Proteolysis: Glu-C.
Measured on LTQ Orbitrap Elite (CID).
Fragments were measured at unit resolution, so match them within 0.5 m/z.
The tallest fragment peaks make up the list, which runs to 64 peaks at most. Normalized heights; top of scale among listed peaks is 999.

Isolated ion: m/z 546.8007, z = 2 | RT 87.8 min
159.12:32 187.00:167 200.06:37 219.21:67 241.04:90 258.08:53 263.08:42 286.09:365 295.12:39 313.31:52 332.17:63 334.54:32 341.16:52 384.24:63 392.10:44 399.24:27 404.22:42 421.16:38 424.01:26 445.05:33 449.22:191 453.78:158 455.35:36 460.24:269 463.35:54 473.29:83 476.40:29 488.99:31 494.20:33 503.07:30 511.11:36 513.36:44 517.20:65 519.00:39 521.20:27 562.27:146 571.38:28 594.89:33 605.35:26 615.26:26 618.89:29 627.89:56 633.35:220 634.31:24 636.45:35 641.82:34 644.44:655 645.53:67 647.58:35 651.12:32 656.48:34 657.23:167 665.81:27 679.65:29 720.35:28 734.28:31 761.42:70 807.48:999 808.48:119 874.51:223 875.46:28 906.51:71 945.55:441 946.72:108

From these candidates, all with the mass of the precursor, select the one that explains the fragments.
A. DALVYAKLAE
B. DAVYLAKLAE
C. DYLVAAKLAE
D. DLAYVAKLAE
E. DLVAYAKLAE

B, that is, DAVYLAKLAE. Matched ions (b and y): 14 for A, 18 for B, 11 for C, 11 for D and 11 for E.

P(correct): 99%
Fragment annotation: 159.12 [a(2)], 187.00 [b(2)], 219.21 [y(2)], 258.08 [a(3)], 286.09 [b(3)], 332.17 [y(3)], 404.22 [y(7)++], 421.16 [a(4)], 449.22 [b(4)], 453.78 [y(8)++], 460.24 [y(4)], 473.29 [b(9)++], 513.36 [y(5)-H2O], 562.27 [b(5)], 605.35 [a(6)], 615.26 [b(6)-H2O], 633.35 [b(6)], 634.31 [b(6) isotope], 644.44 [y(6)], 645.53 [y(6) isotope], 761.42 [b(7)], 807.48 [y(7)], 808.48 [y(7) isotope], 874.51 [b(8)], 875.46 [b(8) isotope], 906.51 [y(8)], 945.55 [b(9)], 946.72 [b(9) isotope]